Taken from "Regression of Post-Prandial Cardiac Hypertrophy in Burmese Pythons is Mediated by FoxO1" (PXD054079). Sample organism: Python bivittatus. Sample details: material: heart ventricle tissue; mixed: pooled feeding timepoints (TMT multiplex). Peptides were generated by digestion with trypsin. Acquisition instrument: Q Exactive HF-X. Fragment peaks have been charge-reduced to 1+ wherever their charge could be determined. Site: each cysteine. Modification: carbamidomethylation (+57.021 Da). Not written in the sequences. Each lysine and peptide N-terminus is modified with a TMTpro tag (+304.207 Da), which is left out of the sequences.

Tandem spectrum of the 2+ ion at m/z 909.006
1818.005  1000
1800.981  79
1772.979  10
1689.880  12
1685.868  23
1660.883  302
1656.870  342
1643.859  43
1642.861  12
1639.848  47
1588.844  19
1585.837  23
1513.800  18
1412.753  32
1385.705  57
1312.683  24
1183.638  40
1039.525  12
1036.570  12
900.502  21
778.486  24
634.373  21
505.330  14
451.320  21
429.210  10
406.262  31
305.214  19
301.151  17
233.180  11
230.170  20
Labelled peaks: y1 +K (451.320), y4 +NGR (778.486), y6 +EE (1036.570), y7 +F (1183.638), y8 +E (1312.683), b1 +T (406.262), b2 +V (505.330), b3 +E (634.373), b6 +FEE (1039.525), tag ion (305.214)
Peptide call: TVEFEENGRK - strong
Monoisotopic mass: 1815.9976 Da
Share of listed intensity explained: 9%
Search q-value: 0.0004
Source protein: T-complex protein 1 subunit gamma (CCT3, A0A9F2R7C2)
Residues: 182-191
Taxon: Python bivittatus
Observed mass: 1815.997 Da